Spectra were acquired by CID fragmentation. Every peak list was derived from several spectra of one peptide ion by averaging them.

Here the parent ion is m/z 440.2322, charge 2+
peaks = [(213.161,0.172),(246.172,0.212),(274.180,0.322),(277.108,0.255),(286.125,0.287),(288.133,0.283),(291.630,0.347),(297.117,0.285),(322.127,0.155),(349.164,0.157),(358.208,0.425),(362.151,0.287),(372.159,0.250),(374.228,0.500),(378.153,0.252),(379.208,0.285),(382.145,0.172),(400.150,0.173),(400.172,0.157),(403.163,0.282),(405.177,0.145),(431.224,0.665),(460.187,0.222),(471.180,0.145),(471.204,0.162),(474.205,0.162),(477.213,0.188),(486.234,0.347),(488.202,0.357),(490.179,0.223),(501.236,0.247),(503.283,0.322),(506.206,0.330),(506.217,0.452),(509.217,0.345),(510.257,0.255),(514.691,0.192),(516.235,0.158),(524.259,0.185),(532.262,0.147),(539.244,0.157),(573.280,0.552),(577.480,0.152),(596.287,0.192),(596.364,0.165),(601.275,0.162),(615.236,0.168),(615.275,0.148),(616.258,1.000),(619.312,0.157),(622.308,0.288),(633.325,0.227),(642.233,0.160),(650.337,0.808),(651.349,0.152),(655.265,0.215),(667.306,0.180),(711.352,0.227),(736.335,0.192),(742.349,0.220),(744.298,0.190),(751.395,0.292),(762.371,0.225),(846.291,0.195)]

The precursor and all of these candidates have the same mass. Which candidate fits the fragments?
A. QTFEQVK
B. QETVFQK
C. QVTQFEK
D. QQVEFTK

Final answer: A, QTFEQVK.

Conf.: 0.99
Interpreted peaks:
y2 246.172
y3 374.228
int TFE 378.153
parent-H2O++ 431.224
y4-NH3 486.234
b4-H2O 488.202
y4 503.283
b4 506.217
b5-H2O 616.258
y5-NH3 633.325
y5 650.337
y5 isotope 651.349
y6 751.395